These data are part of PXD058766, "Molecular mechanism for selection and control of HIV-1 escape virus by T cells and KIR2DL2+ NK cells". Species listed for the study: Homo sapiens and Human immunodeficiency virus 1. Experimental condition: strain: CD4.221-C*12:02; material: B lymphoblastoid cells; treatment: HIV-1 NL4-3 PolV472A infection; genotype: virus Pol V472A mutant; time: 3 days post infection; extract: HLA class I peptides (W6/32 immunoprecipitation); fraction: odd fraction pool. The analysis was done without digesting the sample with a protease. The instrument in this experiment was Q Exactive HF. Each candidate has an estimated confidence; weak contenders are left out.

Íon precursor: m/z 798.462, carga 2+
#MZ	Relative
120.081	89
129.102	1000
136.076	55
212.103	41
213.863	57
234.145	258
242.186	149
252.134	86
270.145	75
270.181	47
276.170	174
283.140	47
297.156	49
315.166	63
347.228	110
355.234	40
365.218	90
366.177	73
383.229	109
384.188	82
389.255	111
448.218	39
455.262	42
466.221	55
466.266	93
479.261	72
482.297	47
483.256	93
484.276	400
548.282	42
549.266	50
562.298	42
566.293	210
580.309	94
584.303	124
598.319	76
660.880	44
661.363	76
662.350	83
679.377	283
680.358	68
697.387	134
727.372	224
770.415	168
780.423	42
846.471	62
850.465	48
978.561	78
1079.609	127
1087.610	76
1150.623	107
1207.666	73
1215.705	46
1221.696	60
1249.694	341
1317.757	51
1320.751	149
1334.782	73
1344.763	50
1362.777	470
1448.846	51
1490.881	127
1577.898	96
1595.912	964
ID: FKLQTKEFQVLKS, 99%
Modifications: none
Elemental formula: C75H122N18O20
Share of listed intensity explained: 42%
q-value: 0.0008
Protein: Beta-galactoside alpha-2,6-sialyltransferase 1 (ST6GAL1, P15907)
Measured neutral mass: 1594.909 Da
Explained peaks: {"120.081": "F immonium", "234.145": "y2", "276.170": "b2", "347.228": "y3", "365.218": "b6-NH3++", "389.255": "b3", "660.880": "y11++", "850.465": "y7", "978.561": "y8", "1079.609": "y9", "1150.623": "b9", "1207.666": "y10", "1221.696": "a10", "1249.694": "b10", "1320.751": "y11", "1334.782": "a11", "1344.763": "b11-H2O", "1362.777": "b11", "1448.846": "y12", "1490.881": "b12", "1595.912": "precursor"}